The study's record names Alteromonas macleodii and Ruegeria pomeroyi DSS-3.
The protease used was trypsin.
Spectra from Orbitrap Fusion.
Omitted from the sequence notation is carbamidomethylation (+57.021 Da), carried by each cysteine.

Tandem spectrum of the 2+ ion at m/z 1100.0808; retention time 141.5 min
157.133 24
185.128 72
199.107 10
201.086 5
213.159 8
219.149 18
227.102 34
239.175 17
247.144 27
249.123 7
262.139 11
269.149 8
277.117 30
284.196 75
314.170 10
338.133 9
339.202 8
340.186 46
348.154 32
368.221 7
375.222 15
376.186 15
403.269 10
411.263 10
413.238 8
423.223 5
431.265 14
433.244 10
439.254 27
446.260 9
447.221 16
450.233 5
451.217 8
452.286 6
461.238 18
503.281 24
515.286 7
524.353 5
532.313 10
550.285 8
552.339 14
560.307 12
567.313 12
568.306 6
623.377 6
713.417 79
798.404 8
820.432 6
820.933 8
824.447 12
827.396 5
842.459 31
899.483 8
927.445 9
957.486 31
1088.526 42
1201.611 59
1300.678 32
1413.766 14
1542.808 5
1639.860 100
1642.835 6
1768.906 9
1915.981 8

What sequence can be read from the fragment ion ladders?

The precursor has m/z 1100.0808 and charge 2+, which gives a neutral mass of 2198.147 Da.

y series from the C-terminal end, starting value H2O + H+ (19.018):
y2 262.139: +243.121 = a gap (could be D + K, or R + S, in either order)
y3 375.222: +113.083 = L/I
y4 446.260: +71.038 = A
y5 503.281: +57.021 = G
y7 713.417: +210.136 = a gap (could be L/I + P, in either order)
y8 842.459: +129.042 = E
y9 957.486: +115.027 = D
y10 1088.526: +131.040 = M
y11 1201.611: +113.085 = L/I
y12 1300.678: +99.067 = V
y13 1413.766: +113.088 = L/I
y14 1542.808: +129.042 = E
y15 1639.860: +97.052 = P
y16 1768.906: +129.046 = E
y17 1915.981: +147.075 = F
What remains between the final y ion and the whole peptide (MH+)? 283.17 = a gap, left open

With a proton (1.007) as the starting point, the b ladder from the N-terminus reads:
b2 185.128: +184.121 = a gap (could be A + L/I, in either order)
b3 284.196: +99.068 = V
b4 431.265: +147.069 = F
b5 560.307: +129.042 = E
b? 899.483: +339.176 = a gap, left open

Partial sequence: [184.121]VFEPELVLMDE[210.136]GAL[243.121]. L stands for leucine or isoleucine, which have the same mass.

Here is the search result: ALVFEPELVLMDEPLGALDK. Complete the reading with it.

The gap of 184.121 is AL, calculated 184.121.
The gap of 210.136 is PL, calculated 210.137.
The gap of 243.121 is DK, calculated 243.122.
The peptide's calculated mass is 2198.154 Da.

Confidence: confident, 99%
Annotated peaks: 157.133 -> a(2), 185.128 -> b(2), 199.107 -> int(EP-CO), 213.159 -> int(LV), 219.149 -> int(VF-CO), 227.102 -> int(EP), 247.144 -> int(VF), 249.123 -> int(FE-CO), 262.139 -> y(2), 277.117 -> int(FE), 284.196 -> b(3), 339.202 -> int(PLGA), 340.186 -> int(PEL), 375.222 -> y(3), 376.186 -> int(VFE), 403.269 -> a(4), 431.265 -> b(4), 439.254 -> int(PELV), 446.260 -> y(4), 452.286 -> int(PLGAL), 503.281 -> y(5), 532.313 -> a(5), 552.339 -> int(PELVL), 560.307 -> b(5), 567.313 -> int(PLGALD), 713.417 -> y(7), 820.432 -> y(15)²⁺, 820.933 -> y(15)²⁺ iso1, 824.447 -> y(8)-H2O, 842.459 -> y(8), 899.483 -> b(8), 957.486 -> y(9), 1088.526 -> y(10), 1201.611 -> y(11), 1300.678 -> y(12), 1413.766 -> y(13), 1542.808 -> y(14), 1639.860 -> y(15), 1768.906 -> y(16), 1915.981 -> y(17)